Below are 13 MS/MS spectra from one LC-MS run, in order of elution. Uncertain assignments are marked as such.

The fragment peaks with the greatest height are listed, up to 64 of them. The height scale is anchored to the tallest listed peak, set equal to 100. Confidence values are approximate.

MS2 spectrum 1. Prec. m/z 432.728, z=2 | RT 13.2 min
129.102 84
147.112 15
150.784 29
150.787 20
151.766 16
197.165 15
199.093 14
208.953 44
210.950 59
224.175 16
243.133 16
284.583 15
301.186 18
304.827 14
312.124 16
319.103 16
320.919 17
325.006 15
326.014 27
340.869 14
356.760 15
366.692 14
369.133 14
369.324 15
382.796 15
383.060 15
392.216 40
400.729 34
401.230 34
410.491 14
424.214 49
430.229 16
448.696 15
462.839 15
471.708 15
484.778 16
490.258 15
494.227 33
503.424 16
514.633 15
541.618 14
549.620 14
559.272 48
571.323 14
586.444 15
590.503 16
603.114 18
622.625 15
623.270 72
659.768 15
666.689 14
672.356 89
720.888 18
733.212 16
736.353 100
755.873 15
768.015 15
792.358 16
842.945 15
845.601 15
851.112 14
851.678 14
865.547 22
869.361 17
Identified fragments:
| m/z | ion |
|---|---|
| 129.102 | y1-H2O |
| 147.112 | y1 |
| 224.175 | b2-H2O |
| 301.186 | y3-CH4SO |
| 400.729 | precursor-CH4SO++ |
| 401.230 | precursor-CH4SO++ M+1 |
| 424.214 | precursor-NH3++ |
| 430.229 | y4-CH4SO |
| 494.227 | y4 |
| 559.272 | y5-CH4SO |
| 623.270 | y5 |
| 672.356 | y6-CH4SO |
| 736.353 | y6 |
Peptide candidates:
#1 KLEEM[Oxidation]AK (prob. 0.99)
Calculated monoisotopic mass: 863.4423 Da
Matched intensity: 40%
Observed mass: 863.441 Da

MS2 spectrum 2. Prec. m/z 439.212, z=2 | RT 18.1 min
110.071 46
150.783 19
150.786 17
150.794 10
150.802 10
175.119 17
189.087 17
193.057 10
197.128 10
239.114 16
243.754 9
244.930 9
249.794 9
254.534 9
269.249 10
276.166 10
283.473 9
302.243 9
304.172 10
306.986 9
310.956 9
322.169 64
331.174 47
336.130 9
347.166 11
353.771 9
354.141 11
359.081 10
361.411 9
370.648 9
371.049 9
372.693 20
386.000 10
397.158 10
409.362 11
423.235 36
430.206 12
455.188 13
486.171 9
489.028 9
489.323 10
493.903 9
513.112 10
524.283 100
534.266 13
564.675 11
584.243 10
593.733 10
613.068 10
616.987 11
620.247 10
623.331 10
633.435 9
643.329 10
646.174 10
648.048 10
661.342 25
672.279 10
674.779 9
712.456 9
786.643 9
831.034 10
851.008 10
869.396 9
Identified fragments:
| m/z | ion |
|---|---|
| 110.071 | immonium H |
| 175.119 | y1 |
| 189.087 | a2 |
| 239.114 | internal TH |
| 276.166 | y2 |
| 322.169 | y5-H2O++ |
| 331.174 | y5++ |
| 336.130 | b3-H2O |
| 354.141 | b3 |
| 372.693 | y6-H2O++ |
| 423.235 | y3 |
| 430.206 | precursor-H2O++ |
| 455.188 | b4 |
| 524.283 | y4 |
| 584.243 | b5-H2O |
| 643.329 | y5-H2O |
| 661.342 | y5 |
Peptide candidates:
#1 DTHTFTR (prob. 0.99)
Calculated monoisotopic mass: 876.4090 Da
Matched intensity: 49%
Observed mass: 876.409 Da

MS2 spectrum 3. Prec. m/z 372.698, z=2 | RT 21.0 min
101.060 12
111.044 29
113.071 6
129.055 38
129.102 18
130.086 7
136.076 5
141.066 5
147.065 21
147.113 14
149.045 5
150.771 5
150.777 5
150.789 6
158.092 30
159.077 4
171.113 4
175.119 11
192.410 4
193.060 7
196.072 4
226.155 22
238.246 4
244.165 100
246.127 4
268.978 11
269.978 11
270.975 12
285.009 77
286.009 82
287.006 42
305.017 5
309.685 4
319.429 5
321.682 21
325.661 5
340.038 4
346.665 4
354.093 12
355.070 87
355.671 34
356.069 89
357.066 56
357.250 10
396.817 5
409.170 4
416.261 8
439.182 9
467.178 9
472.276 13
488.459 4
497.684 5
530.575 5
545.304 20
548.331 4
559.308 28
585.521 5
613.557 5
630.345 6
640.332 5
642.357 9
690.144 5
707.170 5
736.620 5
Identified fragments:
| m/z | ion |
|---|---|
| 129.102 | y1-H2O |
| 130.086 | y1-NH3 |
| 147.113 | y1 |
| 158.092 | a2 |
| 226.155 | y2-H2O |
| 244.165 | y2 |
| 357.250 | y3 |
| 472.276 | y4 |
| 559.308 | y5 |
| 630.345 | y6 |
Peptide candidates:
#1 NASDLPK (prob. 0.99)
Calculated monoisotopic mass: 743.3814 Da
Matched intensity: 22%
Source protein: Elongation factor Tu, chloroplastic (CHLRE_12g516200v5, A8JHX9)
Protein's organism: Chlamydomonas reinhardtii
Observed mass: 743.381 Da

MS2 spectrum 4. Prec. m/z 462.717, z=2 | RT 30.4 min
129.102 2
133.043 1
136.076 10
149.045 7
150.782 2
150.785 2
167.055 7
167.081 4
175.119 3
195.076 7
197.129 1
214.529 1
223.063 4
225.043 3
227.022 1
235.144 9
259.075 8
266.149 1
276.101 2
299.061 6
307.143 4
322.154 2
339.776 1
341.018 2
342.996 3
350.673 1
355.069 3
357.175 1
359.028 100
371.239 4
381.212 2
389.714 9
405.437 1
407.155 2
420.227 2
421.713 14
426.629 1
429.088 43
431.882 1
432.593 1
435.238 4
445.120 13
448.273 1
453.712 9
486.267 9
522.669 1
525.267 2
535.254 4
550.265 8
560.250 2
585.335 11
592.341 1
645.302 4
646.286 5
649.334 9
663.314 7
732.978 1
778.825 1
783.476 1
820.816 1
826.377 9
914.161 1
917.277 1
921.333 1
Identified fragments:
| m/z | ion |
|---|---|
| 175.119 | y1 |
| 259.075 | b2-NH3 |
| 276.101 | b2 |
| 322.154 | y2 |
| 371.239 | y3-CH4SO |
| 435.238 | y3 |
| 453.712 | precursor-H2O++ |
| 486.267 | y4-CH4SO |
| 550.265 | y4 |
| 585.335 | y5-CH4SO |
| 649.334 | y5 |
Peptide candidates:
#1 QM[Oxidation]VDLM[Oxidation]R (prob. 0.90)
Calculated monoisotopic mass: 923.4205 Da
Matched intensity: 18%
Source protein: GrpE protein homolog (CGE1, Q945T1)
Protein's organism: Chlamydomonas reinhardtii
Observed mass: 923.419 Da

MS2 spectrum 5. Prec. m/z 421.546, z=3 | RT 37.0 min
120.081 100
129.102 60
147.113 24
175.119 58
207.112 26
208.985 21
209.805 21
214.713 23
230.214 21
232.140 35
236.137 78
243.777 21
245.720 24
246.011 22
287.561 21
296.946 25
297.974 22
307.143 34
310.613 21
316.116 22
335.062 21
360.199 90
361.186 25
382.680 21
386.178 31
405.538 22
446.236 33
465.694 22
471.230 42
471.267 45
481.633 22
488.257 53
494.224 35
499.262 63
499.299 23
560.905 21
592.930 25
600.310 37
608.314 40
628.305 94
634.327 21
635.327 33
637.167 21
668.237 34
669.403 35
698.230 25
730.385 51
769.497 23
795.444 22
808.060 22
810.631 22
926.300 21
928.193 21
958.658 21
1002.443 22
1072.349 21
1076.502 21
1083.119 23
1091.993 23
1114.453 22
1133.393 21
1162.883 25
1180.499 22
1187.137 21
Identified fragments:
| m/z | ion |
|---|---|
| 120.081 | immonium F |
| 175.119 | y1 |
| 360.199 | y3 |
| 386.178 | b4 |
| 471.230 | y4-NH3 |
| 471.267 | a5 |
| 488.257 | y4 |
| 499.262 | b5 |
| 600.310 | a6 |
| 628.305 | b6 |
| 635.327 | y5 |
Peptide candidates:
#1 GRDGIEFQGQR (prob. 0.99)
Calculated monoisotopic mass: 1261.6163 Da
Matched intensity: 32%
Source protein: RRM domain-containing protein (CHLRE_01g026450v5, A8HQ72)
Protein's organism: Chlamydomonas reinhardtii
Observed mass: 1261.616 Da

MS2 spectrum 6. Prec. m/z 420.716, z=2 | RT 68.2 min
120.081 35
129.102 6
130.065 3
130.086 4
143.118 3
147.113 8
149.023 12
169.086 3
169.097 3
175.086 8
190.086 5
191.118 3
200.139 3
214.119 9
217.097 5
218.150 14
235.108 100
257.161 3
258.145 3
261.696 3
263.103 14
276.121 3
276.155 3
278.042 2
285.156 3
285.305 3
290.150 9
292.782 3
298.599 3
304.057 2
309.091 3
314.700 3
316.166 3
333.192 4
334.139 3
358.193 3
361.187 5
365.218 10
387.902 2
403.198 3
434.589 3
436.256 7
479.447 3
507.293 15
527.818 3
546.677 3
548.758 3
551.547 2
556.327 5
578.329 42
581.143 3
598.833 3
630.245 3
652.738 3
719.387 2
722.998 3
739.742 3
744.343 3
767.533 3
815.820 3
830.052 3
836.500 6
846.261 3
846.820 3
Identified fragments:
| m/z | ion |
|---|---|
| 120.081 | immonium F |
| 129.102 | y1-H2O |
| 130.086 | y1-NH3 |
| 147.113 | y1 |
| 200.139 | y2-H2O |
| 214.119 | internal AAA |
| 218.150 | y2 |
| 235.108 | a2 |
| 263.103 | b2 |
| 290.150 | internal FAA |
| 334.139 | b3 |
| 361.187 | internal FAAA |
| 365.218 | y3 |
| 436.256 | y4 |
| 507.293 | y5 |
| 578.329 | y6 |
Peptide candidates:
#1 DFAAAFAK (prob. 0.99)
Calculated monoisotopic mass: 839.4178 Da
Matched intensity: 64%
Source protein: Carbamoyl phosphate synthase arginine-specific large chain, chloroplastic (CHLRE_08g358580v5, A0A2K3DGA4)
Protein's organism: Chlamydomonas reinhardtii
Observed mass: 839.417 Da

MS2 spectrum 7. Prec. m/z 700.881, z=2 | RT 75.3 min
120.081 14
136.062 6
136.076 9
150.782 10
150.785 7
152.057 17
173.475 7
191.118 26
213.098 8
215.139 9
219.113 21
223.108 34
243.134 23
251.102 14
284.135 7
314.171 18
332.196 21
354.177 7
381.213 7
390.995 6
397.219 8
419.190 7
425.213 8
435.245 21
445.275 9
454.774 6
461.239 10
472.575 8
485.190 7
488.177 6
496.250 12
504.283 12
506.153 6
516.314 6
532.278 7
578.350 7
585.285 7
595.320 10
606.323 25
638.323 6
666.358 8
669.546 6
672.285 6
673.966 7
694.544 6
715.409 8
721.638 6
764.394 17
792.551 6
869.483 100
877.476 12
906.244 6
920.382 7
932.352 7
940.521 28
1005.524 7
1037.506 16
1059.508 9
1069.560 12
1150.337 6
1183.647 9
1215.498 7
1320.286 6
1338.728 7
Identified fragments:
| m/z | ion |
|---|---|
| 120.081 | immonium F |
| 191.118 | a2 |
| 219.113 | b2 |
| 314.171 | internal LEA |
| 332.196 | b3 |
| 354.177 | internal PGGAA |
| 425.213 | internal PGGAAA |
| 435.245 | y11++ |
| 445.275 | y5 |
| 461.239 | b4 |
| 504.283 | a5 |
| 516.314 | y6 |
| 532.278 | b5 |
| 715.409 | y9 |
| 869.483 | y11 |
| 940.521 | y12 |
| 1069.560 | y13 |
Peptide candidates:
#1 AFLEAPGGAAAAVAGK (prob. 0.90)
Calculated monoisotopic mass: 1399.7460 Da
Matched intensity: 43%
Source protein: Uncharacterized protein (CHLRE_08g360100v5, A8JGG5)
Protein's organism: Chlamydomonas reinhardtii
Observed mass: 1399.747 Da

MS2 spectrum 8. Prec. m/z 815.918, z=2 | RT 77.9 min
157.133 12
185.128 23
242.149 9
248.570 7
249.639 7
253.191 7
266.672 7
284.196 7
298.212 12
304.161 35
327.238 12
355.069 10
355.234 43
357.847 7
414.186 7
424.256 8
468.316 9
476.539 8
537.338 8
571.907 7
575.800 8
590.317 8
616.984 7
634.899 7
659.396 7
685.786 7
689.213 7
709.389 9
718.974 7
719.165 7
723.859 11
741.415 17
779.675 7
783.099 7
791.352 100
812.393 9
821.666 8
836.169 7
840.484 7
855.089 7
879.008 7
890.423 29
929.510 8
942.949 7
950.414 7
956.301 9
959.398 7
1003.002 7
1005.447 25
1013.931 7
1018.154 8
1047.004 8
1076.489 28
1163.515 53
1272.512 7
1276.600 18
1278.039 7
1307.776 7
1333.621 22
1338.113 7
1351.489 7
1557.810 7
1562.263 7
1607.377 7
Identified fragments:
| m/z | ion |
|---|---|
| 157.133 | a2 |
| 185.128 | b2 |
| 242.149 | internal AIG |
| 284.196 | internal IGL |
| 298.212 | b3 |
| 304.161 | y2 |
| 327.238 | a4 |
| 355.234 | b4 |
| 468.316 | b5 |
| 537.338 | b6-H2O |
| 723.859 | y14++ |
| 741.415 | b8 |
| 791.352 | y7 |
| 840.484 | b9 |
| 890.423 | y8 |
| 1005.447 | y9 |
| 1076.489 | y10 |
| 1163.515 | y11 |
| 1276.600 | y12 |
| 1333.621 | y13 |
Peptide candidates:
#1 IAIGLSADVPSTSDER (prob. 0.99)
Calculated monoisotopic mass: 1629.8210 Da
Matched intensity: 60%
Source protein: Mg-protoporphyrin IX chelatase (CHLRE_05g242000v5, A8I531)
Protein's organism: Chlamydomonas reinhardtii
Observed mass: 1629.821 Da

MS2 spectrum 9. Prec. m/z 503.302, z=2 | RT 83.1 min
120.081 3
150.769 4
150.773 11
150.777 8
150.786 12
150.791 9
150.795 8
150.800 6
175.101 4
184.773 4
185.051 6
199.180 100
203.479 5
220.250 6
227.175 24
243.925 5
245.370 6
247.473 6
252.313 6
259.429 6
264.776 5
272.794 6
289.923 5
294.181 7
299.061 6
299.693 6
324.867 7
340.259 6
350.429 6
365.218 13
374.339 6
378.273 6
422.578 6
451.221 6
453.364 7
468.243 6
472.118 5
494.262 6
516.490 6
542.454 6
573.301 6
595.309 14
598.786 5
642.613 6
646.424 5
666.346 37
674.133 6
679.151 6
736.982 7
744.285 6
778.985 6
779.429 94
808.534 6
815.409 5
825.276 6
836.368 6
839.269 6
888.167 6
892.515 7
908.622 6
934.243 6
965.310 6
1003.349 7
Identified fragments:
| m/z | ion |
|---|---|
| 120.081 | immonium F |
| 199.180 | a2 |
| 227.175 | b2 |
| 294.181 | y2 |
| 340.259 | b3 |
| 365.218 | y3 |
| 494.262 | y4 |
| 595.309 | y5 |
| 666.346 | y6 |
| 779.429 | y7 |
| 892.515 | y8 |
Peptide candidates:
#1 LILATEAFK (prob. 0.99)
Calculated monoisotopic mass: 1004.5906 Da
Matched intensity: 50%
Source protein: Biotin carboxylase (CHLRE_08g359350v5, A0A2K3DGE7)
Protein's organism: Chlamydomonas reinhardtii
Observed mass: 1004.589 Da

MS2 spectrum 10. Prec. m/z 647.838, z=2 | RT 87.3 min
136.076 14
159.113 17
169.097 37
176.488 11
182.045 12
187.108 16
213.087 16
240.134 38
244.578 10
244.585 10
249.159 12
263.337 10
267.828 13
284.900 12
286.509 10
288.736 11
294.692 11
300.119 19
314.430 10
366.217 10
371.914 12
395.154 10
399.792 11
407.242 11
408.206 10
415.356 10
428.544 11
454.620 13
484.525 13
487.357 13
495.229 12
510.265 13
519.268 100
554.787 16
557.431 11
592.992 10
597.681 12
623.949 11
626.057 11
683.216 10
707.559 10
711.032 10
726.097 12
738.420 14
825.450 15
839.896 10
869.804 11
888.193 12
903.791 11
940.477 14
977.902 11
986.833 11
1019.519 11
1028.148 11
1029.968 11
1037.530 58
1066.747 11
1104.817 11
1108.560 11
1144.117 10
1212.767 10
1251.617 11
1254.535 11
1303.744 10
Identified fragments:
| m/z | ion |
|---|---|
| 159.113 | a2 |
| 169.097 | b2-H2O |
| 187.108 | b2 |
| 240.134 | b3-H2O |
| 300.119 | internal PDS |
| 510.265 | y9-H2O++ |
| 519.268 | y9++ |
| 554.787 | y10++ |
| 738.420 | y6 |
| 825.450 | y7 |
| 940.477 | y8 |
| 1019.519 | y9-H2O |
| 1037.530 | y9 |
| 1108.560 | y10 |
Peptide candidates:
#1 VSAPDSPFFTVK (prob. 0.90)
Calculated monoisotopic mass: 1293.6605 Da
Matched intensity: 41%
Source protein: Uncharacterized protein (CHLRE_17g717750v5, A8JIF2)
Protein's organism: Chlamydomonas reinhardtii
Observed mass: 1293.661 Da

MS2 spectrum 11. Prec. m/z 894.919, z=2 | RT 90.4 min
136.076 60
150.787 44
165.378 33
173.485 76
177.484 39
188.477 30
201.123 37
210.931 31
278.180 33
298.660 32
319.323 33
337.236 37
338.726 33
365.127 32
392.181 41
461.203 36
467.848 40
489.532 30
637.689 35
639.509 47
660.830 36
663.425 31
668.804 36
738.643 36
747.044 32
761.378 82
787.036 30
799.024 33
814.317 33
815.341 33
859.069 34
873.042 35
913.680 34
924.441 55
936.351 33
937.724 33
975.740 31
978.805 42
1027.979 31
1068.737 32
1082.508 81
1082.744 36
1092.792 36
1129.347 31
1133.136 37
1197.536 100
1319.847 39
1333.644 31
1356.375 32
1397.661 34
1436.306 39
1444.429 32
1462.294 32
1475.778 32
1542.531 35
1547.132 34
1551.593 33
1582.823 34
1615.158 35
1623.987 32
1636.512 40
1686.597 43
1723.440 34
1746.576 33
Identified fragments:
| m/z | ion |
|---|---|
| 136.076 | immonium Y |
| 201.123 | a2 |
| 392.181 | b3 |
| 461.203 | b4-H2O |
| 761.378 | y7 |
| 924.441 | y8 |
| 1082.508 | y10 |
| 1197.536 | y11 |
| 1397.661 | y13 |
Peptide candidates:
#1 DLYSLDSAYGSEAELR (prob. 0.90)
Calculated monoisotopic mass: 1787.8214 Da
Matched intensity: 21%
Source protein: Alpha-amylase (CHLRE_08g362450v5, A0A2K3DGK5)
Protein's organism: Chlamydomonas reinhardtii
Observed mass: 1787.823 Da

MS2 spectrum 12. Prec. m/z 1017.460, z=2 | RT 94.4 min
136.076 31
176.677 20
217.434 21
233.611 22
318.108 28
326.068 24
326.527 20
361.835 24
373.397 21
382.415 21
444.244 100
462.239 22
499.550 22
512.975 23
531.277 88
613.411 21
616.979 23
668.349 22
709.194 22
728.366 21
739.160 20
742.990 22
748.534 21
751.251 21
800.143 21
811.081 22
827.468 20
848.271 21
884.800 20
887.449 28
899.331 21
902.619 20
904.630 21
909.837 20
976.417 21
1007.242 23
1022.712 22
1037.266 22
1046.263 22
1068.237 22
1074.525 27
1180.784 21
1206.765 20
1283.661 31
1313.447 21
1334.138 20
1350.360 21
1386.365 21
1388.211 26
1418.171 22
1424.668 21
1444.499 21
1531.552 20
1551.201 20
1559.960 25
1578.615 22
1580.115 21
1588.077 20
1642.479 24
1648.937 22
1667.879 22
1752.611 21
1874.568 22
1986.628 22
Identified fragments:
| m/z | ion |
|---|---|
| 136.076 | immonium Y |
| 318.108 | b3-NH3 |
| 444.244 | y4 |
| 531.277 | y5 |
| 751.251 | b7 |
| 887.449 | y8 |
| 1283.661 | y11 |
Peptide candidates:
#1 GNYDADDPIWENISPEAK (prob. 0.60)
Observed mass: 2032.905 Da

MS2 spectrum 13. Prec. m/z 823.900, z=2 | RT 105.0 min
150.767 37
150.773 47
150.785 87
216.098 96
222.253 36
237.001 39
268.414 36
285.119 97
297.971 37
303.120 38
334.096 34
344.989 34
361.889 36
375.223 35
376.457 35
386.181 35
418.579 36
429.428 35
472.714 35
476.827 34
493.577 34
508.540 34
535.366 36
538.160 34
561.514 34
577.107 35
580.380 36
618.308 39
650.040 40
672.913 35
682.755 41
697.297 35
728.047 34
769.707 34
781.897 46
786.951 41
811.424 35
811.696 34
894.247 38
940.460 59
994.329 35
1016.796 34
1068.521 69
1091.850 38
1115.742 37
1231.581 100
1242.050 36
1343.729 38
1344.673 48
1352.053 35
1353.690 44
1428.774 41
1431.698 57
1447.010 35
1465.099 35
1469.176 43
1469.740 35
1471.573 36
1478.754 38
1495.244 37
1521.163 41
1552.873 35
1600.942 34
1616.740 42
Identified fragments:
| m/z | ion |
|---|---|
| 216.098 | b2 |
| 285.119 | b3-H2O |
| 375.223 | y3 |
| 811.424 | y7 |
| 940.460 | y8 |
| 1068.521 | y9 |
| 1231.581 | y10 |
| 1344.673 | y11 |
| 1431.698 | y12 |
Peptide candidates:
#1 SQSLYQEFTSTLDK (prob. 0.99)
Calculated monoisotopic mass: 1645.7835 Da
Matched intensity: 22%
Source protein: MI domain-containing protein (CHLRE_12g529950v5, A0A2K3D4R1)
Protein's organism: Chlamydomonas reinhardtii
Observed mass: 1645.785 Da

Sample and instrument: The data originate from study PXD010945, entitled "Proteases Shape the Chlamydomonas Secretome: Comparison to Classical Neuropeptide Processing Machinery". Source organism: Chlamydomonas reinhardtii. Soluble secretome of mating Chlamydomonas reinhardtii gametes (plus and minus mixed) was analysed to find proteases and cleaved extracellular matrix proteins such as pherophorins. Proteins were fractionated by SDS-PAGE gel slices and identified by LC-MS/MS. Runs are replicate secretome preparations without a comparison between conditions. Experimental condition: material: soluble secretome of mating gametes; extract: SDS-PAGE gel slice, tryptic digest. Proteolysis: trypsin. The instrument used was Orbitrap Fusion.